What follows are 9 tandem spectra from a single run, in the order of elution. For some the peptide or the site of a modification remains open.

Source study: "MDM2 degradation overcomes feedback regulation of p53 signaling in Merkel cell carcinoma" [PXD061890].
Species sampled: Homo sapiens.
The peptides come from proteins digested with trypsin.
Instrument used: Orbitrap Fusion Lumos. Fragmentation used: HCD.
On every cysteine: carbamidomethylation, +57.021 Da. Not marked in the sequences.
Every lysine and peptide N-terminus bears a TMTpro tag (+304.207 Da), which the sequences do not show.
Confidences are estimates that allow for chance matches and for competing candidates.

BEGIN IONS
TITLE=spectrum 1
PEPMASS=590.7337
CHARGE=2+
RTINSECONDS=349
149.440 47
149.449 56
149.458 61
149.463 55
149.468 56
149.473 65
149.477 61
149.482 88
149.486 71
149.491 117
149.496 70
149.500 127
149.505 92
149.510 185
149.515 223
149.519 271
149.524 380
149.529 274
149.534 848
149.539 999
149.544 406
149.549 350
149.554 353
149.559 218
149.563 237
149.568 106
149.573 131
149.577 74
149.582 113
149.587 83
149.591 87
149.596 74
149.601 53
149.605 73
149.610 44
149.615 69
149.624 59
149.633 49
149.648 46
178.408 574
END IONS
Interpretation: unknown

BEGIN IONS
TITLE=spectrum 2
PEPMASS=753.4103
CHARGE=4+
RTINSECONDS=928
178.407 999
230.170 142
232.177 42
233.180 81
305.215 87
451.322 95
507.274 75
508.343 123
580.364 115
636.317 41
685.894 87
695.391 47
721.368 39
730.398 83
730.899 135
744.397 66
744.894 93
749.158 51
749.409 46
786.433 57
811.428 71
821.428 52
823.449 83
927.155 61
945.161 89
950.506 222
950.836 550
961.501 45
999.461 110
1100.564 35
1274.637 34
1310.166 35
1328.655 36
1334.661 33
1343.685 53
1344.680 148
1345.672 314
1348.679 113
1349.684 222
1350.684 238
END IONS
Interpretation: unassigned

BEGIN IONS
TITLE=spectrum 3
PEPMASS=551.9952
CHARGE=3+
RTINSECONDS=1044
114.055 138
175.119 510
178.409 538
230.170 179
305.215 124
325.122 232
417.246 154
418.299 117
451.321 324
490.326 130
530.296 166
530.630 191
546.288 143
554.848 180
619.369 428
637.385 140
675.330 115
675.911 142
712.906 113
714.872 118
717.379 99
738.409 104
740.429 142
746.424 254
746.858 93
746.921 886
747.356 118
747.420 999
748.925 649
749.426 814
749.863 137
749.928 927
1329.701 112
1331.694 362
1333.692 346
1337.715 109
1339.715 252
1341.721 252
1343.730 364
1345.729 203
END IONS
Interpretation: LEKEELER
P(correct): 0.55
Competing matches: LKEEEIER, 0.20; LKEEELER, 0.20
Fragment ions (best match):
175.119,y1+
305.215,whole tag
417.246,y3+
418.299,b1+
490.326,b3++
546.288,y4+
554.848,b4++
619.369,b5++
675.330,y5+
675.911,b6++
740.429,b7++

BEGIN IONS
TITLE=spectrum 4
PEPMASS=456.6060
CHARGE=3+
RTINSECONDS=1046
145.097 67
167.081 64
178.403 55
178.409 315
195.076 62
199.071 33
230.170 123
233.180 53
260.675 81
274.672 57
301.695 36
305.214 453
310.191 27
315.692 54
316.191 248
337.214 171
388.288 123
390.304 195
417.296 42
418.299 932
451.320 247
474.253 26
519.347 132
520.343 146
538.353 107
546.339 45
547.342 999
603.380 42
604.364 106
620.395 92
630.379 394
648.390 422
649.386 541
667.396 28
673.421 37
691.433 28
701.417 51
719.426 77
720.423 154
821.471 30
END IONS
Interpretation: unidentified

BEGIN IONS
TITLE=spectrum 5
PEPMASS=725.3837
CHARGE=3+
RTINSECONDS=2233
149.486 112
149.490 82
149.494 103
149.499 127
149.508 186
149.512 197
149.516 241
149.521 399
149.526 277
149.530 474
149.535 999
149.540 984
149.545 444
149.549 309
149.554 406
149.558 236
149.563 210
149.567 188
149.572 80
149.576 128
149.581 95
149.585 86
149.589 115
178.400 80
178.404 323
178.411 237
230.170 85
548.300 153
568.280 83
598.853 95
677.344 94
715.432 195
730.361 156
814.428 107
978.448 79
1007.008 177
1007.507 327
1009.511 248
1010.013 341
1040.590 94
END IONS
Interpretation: no peptide assigned

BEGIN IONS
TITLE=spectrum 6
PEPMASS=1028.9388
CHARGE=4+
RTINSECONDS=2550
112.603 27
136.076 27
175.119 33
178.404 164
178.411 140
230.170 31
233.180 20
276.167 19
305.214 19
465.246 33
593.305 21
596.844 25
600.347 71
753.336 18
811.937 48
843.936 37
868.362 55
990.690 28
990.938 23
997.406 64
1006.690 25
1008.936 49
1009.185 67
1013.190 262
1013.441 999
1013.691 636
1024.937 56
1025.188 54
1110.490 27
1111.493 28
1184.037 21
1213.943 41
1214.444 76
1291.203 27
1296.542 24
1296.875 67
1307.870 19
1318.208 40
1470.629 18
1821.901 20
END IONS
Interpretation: no reliable match

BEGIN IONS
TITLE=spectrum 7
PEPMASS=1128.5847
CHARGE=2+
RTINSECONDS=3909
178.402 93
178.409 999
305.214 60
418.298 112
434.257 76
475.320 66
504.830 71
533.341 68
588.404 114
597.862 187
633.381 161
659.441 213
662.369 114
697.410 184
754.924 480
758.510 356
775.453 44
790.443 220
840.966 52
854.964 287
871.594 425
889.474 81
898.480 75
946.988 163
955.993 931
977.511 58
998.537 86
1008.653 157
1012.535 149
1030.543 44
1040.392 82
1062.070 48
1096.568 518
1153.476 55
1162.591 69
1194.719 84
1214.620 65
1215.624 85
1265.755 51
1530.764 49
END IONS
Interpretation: not identified

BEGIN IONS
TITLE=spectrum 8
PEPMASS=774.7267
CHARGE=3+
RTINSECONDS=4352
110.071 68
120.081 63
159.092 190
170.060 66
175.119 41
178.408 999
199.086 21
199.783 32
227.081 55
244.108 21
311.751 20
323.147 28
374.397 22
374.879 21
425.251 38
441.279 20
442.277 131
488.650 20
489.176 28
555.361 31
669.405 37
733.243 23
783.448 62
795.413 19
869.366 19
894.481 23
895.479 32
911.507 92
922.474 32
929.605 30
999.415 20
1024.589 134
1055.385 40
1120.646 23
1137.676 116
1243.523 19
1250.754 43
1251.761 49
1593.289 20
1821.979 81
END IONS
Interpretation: no confident match

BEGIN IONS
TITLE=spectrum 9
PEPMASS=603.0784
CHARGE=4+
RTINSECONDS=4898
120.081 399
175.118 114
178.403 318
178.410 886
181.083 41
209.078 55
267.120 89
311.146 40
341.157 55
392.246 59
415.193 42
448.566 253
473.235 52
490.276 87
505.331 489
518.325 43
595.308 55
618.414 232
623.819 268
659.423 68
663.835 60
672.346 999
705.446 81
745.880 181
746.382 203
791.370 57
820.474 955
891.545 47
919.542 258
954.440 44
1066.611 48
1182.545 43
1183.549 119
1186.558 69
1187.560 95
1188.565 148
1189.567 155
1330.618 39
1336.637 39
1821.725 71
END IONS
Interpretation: no reliable match